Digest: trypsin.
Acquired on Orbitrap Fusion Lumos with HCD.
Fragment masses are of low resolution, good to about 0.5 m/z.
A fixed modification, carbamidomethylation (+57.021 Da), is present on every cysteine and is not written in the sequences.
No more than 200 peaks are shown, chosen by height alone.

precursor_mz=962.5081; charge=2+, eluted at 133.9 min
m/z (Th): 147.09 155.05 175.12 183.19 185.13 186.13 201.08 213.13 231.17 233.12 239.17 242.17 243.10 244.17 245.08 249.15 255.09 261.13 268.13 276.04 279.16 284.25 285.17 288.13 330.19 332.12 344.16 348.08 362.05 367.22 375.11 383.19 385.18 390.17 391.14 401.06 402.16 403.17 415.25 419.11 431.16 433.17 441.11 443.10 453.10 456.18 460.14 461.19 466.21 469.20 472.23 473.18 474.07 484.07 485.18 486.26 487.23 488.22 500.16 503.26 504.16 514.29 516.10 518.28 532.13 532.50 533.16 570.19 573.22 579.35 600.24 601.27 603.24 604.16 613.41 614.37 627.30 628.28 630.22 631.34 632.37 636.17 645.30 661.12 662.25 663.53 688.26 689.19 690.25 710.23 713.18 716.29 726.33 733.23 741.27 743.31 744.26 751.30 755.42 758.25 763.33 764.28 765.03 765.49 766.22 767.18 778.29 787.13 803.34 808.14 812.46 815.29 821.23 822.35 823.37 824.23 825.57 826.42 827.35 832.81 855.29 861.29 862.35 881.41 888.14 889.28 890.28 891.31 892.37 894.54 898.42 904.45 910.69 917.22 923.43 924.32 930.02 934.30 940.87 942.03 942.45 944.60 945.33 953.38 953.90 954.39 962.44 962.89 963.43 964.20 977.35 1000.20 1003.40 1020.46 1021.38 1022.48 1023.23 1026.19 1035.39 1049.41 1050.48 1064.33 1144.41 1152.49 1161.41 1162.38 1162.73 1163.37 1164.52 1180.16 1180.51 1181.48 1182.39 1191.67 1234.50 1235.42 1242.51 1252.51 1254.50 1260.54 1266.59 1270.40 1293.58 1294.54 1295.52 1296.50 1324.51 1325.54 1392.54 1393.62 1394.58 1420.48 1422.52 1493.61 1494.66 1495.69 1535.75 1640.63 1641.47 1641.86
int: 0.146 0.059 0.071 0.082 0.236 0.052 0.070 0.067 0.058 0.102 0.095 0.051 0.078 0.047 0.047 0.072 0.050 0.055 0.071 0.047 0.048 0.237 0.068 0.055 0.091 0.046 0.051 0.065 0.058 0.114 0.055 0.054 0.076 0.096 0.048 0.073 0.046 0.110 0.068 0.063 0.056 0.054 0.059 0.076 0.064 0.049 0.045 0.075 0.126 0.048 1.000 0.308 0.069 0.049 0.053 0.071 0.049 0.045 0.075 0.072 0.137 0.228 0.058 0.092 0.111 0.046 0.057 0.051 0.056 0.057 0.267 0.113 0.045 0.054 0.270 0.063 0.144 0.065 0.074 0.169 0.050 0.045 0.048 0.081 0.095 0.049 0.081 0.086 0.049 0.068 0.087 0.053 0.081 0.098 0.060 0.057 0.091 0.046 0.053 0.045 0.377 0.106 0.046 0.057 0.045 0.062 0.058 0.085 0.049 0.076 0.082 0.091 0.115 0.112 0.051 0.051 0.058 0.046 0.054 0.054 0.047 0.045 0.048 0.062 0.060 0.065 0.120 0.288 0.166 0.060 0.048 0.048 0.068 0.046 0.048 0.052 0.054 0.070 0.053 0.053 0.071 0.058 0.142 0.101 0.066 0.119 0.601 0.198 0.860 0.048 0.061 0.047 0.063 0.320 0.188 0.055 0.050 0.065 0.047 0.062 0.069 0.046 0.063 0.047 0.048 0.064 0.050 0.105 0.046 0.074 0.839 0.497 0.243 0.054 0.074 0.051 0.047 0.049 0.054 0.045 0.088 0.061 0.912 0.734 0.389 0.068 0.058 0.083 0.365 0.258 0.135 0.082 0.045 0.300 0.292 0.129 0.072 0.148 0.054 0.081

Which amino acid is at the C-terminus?
Residue: arginine (R).

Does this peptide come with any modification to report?
No.

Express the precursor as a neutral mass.
Result 1923.002 Da; calc: (m/z − 1.00728) × 2.

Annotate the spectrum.
- 175.12: y1
- 185.13: b2
- 284.25: b3
- 288.13: y2
- 375.11: y3
- 403.17: a4
- 431.16: b4
- 472.23: y4
- 473.18: y4 13C
- 514.29: b5-H2O
- 532.13: b5
- 600.24: y5
- 601.27: y5 13C
- 613.41: b6-H2O
- 614.37: b6-H2O 13C
- 631.34: b6
- 632.37: b6 13C
- 726.33: b7-H2O
- 763.33: y6
- 764.28: y6 13C
- 891.31: y7
- 892.37: y7 13C
- 904.45: b8
- 953.38: p-H2O++
- 1003.40: y8-NH3
- 1020.46: y8
- 1021.38: y8 13C
- 1180.51: y9
- 1181.48: y9 13C
- 1293.58: y10
- 1294.54: y10 13C
- 1392.54: y11
- 1393.62: y11 13C
- 1493.61: y12
- 1494.66: y12 13C
- 1640.63: y13
- 1641.47: y13 13C

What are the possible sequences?
LAVFTVLCEQYQPSLR, secure

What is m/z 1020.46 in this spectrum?
m/z 1020.46: y8, the last 8 residues (EQYQPSLR), charge 1+.